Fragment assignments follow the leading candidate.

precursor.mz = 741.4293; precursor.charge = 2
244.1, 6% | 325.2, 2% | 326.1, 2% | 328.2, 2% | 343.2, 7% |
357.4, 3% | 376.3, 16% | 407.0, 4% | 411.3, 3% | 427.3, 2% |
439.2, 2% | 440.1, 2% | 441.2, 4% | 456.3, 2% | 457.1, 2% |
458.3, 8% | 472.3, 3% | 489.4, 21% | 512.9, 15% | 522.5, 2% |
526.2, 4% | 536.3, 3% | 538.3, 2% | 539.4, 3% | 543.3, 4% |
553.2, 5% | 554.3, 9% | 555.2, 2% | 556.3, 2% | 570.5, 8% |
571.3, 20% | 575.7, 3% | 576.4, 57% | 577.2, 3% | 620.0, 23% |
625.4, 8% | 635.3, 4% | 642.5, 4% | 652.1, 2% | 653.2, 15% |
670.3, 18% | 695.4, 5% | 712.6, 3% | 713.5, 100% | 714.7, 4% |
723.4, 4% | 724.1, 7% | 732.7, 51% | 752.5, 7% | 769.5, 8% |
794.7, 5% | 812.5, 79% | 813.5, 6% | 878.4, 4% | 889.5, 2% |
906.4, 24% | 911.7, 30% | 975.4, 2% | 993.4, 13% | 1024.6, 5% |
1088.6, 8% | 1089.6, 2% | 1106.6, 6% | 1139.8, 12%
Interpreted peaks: y1 +K(tmt) (376.3) | y2 +L (489.4) | y3 +S (576.4) | y4 +H (713.5) | y5 +V (812.5) | y5²⁺ (407.0) | y6 +V (911.7) | y6²⁺ (456.3) | y7 +L (1024.6) | y7²⁺ (512.9) | y8 +D (1139.8) | y8²⁺ (570.5) | y9²⁺ +V (620.0) | b2 +NE (244.1) | b3 +V (343.2) | b4 +D (458.3) | b5 +L (571.3) | b6 +V (670.3) | b7 +V (769.5) | b8 +H (906.4) | b9 +S (993.4) | b10 +L (1106.6) | y2-NH3 (472.3) | y4-H2O (695.4) | b3-H2O (325.2) | b4-NH3 (441.2) | b5-H2O (553.2) | b5-NH3 (554.3) | b6-NH3 (653.2) | b7-NH3 (752.5) | b8-NH3 (889.5) | b9-H2O (975.4) | b10-H2O (1088.6) | a5 (543.3) | a6 (642.5) | precursor-H2O²⁺ (732.7) | b5-NH3 M+1 (555.2) | y3 M+1 (577.2) | y4 M+1 (714.7) | y5 M+1 (813.5)
Proposed peptide: NEVDLVVHSLK(tmt) (99%)
PTMs: a TMT 6/10/11-plex tag on K11 | Monoisotopic mass: 1480.8452 Da | Mass error: -0.8 ppm | Cleavages seen: 9 of 10 | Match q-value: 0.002 | Precursor neutral mass: 1480.844 Da | Stretches of unproven order: N1-E2

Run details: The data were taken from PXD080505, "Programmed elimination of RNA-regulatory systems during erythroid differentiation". Species in the dataset: Homo sapiens and Mus musculus. Sample details: material: sorted blood reticulocytes; method: TMT multiplexed, SPS-MS3 with FAIMS; fraction: BPRP fraction 11. enzyme=trypsin. Fragmentation type: CID. MS2 resolution: low (0.5 m/z tolerance).